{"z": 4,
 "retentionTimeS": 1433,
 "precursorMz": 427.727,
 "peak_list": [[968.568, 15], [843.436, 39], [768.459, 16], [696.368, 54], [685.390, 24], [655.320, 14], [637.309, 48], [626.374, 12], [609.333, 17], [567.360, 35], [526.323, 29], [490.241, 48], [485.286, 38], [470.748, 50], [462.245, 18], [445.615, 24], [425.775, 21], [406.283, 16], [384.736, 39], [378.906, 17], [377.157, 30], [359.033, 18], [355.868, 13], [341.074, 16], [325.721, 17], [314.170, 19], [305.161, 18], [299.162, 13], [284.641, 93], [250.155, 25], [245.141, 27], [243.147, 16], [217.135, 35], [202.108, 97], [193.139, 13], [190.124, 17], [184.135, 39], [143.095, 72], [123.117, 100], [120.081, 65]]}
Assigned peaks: 609.333 (y4); 696.368 (y5 +S); 843.436 (y6 +F); 470.748 (y7^2 +P); 314.170 (y7^3); 655.320 (b5); 243.147 (y2-H2O); 377.157 (b3-H2O); 490.241 (b4-H2O); 637.309 (b5-H2O); 120.081 (immonium F)
Best hit: EQHLFLPFSYK(+57.02)NK
Confidence: doubtful
Alternative assignments: nothing close

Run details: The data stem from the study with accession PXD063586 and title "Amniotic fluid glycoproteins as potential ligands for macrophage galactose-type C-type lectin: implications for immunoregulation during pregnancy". Source species: Homo sapiens. The study tests whether human amniotic fluid glycoproteins bind the macrophage galactose-type C-type lectin (MGL, CLEC10A), a possible immunoregulatory route during pregnancy. Amniotic fluid proteins were isolated by MGL pull-down and by the GalNAc-binding lectins WFL and VVL, and identified by LC-MS/MS. MGL-isolated proteins were also separated by gel into fractions. The proteins underwent trypsin digestion. Spectrometer: Orbitrap Exploris 480.